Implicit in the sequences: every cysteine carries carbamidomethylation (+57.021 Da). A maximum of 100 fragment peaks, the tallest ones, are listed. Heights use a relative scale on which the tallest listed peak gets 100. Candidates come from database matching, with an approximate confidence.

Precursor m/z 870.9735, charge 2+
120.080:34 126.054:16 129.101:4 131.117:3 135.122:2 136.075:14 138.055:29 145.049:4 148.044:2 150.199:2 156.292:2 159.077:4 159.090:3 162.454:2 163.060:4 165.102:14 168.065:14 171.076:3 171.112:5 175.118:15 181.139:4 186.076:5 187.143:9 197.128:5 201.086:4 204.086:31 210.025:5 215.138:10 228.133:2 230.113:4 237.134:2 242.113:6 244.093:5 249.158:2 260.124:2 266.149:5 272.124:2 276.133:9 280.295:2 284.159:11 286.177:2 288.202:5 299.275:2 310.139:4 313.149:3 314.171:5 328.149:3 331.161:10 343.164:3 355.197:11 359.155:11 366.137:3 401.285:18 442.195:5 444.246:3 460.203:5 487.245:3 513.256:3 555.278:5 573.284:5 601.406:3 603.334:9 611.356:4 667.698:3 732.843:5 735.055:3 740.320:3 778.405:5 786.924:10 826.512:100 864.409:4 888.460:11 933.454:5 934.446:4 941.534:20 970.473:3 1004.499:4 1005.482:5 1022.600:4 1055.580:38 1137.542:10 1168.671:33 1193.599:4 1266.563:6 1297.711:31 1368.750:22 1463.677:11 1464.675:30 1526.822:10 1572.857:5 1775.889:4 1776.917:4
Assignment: ITSAAELNDPQSILLR (confidence 0.99)
Modifications: none
Precursor mass error: -5.3 ppm
Matched intensity: 50%
Backbone bonds with an ion: 11 of 15
Source protein: Endoglin (ENG, P17813)
Taxon: Homo sapiens
Precursor neutral mass: 1739.932 Da
Order taken from the database: I1-T2, S3-A4, P10-Q11, S12-I13
Peak assignments: 159.077 [int SA] | 175.118 [y1] | 187.143 [a2] | 197.128 [b2-H2O] | 201.086 [int AE] | 215.138 [b2] | 228.133 [int LN] | 230.113 [int SAA] | 242.113 [int TSA-H2O] | 260.124 [int TSA] | 272.124 [int AAE] | 284.159 [b3-H2O] | 288.202 [y2] | 313.149 [int PQS] | 314.171 [int AEL] | 331.161 [int TSAA] | 355.197 [b4-H2O] | 359.155 [int SAAE] | 401.285 [y3] | 444.246 [b5] | 555.278 [b6-H2O] | 573.284 [b6] | 601.406 [y5] | 826.512 [y7] | 941.534 [y8] | 1055.580 [y9] | 1168.671 [y10] | 1297.711 [y11] | 1368.750 [y12] | 1526.822 [y14]

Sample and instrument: Sample organism: Homo sapiens. The fragments were produced by HCD.